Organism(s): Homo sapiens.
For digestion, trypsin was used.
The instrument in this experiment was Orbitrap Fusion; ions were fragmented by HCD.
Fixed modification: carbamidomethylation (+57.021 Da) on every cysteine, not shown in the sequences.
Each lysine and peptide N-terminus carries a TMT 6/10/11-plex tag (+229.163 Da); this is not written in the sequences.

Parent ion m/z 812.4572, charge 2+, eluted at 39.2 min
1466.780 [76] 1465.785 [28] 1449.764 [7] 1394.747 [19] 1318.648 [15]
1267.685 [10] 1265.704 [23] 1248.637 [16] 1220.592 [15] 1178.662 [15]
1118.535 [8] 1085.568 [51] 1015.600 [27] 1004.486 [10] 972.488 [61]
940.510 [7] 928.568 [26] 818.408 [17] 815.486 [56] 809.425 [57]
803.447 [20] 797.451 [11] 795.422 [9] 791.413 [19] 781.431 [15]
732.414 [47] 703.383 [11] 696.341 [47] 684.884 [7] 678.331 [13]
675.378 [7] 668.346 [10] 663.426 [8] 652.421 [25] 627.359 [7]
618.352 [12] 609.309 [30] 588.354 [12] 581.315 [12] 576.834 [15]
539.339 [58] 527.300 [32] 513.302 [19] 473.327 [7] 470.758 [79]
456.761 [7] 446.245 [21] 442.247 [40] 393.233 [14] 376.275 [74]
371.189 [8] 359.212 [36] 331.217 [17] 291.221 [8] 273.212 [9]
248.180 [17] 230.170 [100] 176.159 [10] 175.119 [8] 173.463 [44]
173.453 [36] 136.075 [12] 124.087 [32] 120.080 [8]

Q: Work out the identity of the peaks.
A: y1 +K at 376.275, y2 +Y at 539.339, y3 +I at 652.421, y4 +Y at 815.486, y5 +I at 928.568, y6 +S at 1015.600, y7 +Y at 1178.662, y8 +S at 1265.704, b1 +E at 359.212, b2 +S at 446.245, b3 +Y at 609.309, b4 +S at 696.341, b5 +I at 809.425, b6 +Y at 972.488, b7 +I at 1085.568, b8 +Y at 1248.637, b4-H2O at 678.331, b5-H2O at 791.413, a1 at 331.217, a3 at 581.315, a4 at 668.346, a5 at 781.431, prec-H2O(2+) at 803.447, Y immonium at 136.075, cleaved tag at 230.170

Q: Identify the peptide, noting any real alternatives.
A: ESYSIYIYK
Confidence: 99%